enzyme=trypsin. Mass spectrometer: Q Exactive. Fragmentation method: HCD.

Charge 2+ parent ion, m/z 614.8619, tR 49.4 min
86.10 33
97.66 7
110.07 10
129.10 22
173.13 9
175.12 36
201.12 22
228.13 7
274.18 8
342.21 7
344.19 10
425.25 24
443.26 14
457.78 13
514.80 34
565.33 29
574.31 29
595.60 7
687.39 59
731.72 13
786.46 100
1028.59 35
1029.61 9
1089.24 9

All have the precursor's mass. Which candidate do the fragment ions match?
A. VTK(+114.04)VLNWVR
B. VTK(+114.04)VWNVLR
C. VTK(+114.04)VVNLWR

Result: A, VTK(+114.04)VLNWVR. Matching b and y ions: 10 for A, 8 for B and 8 for C.

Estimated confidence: firm, 99%
Assigned peaks: 786.46 y6 | 687.39 y5 | 175.12 y1 | 1028.59 y7 | 514.80 y7^2 | 86.10 imm. L/I | 565.33 y8^2 | 574.31 y4 | 425.25 b3-18 | 201.12 b2 | 443.26 b3 | 344.19 internal TK(+114.04) | 173.13 a2 | 274.18 y2 | 228.13 internal LN | 342.21 internal K(+114.04)V